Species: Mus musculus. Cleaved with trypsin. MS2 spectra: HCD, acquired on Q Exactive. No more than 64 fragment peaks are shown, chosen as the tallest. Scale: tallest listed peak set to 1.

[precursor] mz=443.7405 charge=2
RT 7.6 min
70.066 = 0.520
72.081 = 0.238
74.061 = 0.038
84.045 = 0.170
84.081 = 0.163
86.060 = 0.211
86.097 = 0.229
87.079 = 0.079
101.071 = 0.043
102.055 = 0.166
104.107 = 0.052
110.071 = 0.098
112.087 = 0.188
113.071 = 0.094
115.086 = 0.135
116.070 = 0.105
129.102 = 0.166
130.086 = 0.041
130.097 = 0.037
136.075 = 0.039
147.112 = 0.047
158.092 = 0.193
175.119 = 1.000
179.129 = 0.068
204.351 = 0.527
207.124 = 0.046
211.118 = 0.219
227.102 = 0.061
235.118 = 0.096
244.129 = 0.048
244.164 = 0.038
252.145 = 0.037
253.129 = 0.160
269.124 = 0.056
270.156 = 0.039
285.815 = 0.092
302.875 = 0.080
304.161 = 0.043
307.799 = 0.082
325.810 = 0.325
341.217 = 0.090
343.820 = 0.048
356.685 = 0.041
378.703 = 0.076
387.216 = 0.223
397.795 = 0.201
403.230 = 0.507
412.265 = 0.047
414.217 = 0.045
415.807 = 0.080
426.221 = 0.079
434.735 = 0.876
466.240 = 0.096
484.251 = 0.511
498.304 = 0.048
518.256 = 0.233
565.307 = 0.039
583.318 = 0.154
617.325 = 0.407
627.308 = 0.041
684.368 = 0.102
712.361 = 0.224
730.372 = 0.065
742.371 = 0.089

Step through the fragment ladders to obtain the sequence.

The precursor appears at m/z 443.7405 with charge 2+; its neutral mass is 885.466 Da.

The y series goes from the C-terminus, and its starting value is water plus a proton (19.018):
y1 175.119: +156.101 = R
y2 304.161: +129.042 = E
y3 403.230: +99.069 = V
y4 518.256: +115.026 = D
y5 617.325: +99.069 = V
Beyond the last y ion, up to the whole peptide (MH+): 269.15 = an open gap

b series, read from the N-terminus, beginning at a proton (1.007):
b? 270.156: +269.149 = an open gap
b? 484.251: +214.095 = perhaps D + V (order unknown)
b? 583.318: +99.067 = V
b? 712.361: +129.043 = E
How far from the last b ion to MH+ minus water? 156.10 = R

Together the steps give [269.149]VDVER, with each open stretch written as its mass.

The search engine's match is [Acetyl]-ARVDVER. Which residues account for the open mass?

269.149 = [Acetyl]-AR (calculated 269.149)
Peptide mass: 885.467 Da (calculated).

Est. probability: 85%
Peak annotations: immonium V 72.08 | immonium E-18 84.05 | a1 86.06 | immonium E 102.06 | immonium R-17 112.09 | y1-17 158.09 | y1 175.12 | b2-18 252.15 | b2-17 253.13 | b2 270.16 | y2 304.16 | b6^2 356.69 | y6-17^2 378.70 | y6^2 387.22 | y3 403.23 | precursor-18^2 434.74 | b4-18 466.24 | b4 484.25 | y4 518.26 | b5-18 565.31 | b5 583.32 | y5 617.33 | a6 684.37 | b6 712.36